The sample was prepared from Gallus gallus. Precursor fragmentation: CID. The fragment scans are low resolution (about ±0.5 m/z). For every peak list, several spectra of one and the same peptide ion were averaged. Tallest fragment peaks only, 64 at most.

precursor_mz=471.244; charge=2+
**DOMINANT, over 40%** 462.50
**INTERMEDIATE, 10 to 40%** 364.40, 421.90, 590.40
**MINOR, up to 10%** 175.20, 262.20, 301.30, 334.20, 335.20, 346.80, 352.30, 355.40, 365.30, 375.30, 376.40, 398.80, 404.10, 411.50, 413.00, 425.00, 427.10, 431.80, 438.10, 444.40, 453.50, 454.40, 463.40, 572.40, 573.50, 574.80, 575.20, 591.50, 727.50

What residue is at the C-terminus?
Arginine, written R.

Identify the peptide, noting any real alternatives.
1. VDHQSLSR	almost certain

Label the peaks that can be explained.
352.30  b3
364.40  y6^2
413.00  y7-18^2
421.90  y7^2
590.40  y5
591.50  y5 13C

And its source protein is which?
Vitellogenin-1 (VTG1, P87498), residues 1686 to 1693.

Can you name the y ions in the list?
y5, y6 and y7.

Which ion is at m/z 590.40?
m/z 590.40 is due to y5, that is, the last 5 residues (QSLSR), charge 1+.

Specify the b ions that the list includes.
b3.